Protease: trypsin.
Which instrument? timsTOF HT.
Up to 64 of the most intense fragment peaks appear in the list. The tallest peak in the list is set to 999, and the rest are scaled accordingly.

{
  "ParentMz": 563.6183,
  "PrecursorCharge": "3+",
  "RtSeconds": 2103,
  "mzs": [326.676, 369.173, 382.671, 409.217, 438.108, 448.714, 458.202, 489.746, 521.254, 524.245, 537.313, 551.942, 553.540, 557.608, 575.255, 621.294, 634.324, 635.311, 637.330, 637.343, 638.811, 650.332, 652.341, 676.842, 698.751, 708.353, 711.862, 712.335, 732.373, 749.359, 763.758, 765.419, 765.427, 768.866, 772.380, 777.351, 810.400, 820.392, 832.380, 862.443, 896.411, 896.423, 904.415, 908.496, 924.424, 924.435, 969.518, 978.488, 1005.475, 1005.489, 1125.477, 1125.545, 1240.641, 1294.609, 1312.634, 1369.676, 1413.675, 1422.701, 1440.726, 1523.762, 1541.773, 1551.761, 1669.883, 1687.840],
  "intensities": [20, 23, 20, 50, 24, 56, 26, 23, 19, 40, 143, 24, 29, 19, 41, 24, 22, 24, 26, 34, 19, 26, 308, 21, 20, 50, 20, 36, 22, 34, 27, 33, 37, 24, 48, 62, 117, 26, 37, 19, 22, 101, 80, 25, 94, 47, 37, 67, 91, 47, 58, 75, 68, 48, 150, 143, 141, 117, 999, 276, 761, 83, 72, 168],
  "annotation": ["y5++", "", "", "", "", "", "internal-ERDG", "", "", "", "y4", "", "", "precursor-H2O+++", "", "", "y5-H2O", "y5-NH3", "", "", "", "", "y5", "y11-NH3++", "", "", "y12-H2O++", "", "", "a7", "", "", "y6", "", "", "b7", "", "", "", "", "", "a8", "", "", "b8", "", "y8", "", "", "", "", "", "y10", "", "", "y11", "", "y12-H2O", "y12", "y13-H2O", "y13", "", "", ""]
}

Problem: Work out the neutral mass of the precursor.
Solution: The calculation (m/z − 1.00728) × 3 returns 1687.833 Da.

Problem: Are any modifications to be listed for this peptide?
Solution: No.

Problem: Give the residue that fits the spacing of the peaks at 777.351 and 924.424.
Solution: The distance between the peaks is 147.073, which fits the residue mass of phenylalanine (F), 147.068.

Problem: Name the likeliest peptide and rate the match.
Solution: FTAERDGFLDSFRK, confident

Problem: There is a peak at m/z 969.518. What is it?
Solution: Peak at m/z 969.518, assigned y8: the last 8 residues (GFLDSFRK), charge 1+.

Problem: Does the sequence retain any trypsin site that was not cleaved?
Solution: 2; cleavage was missed after R5 and R13.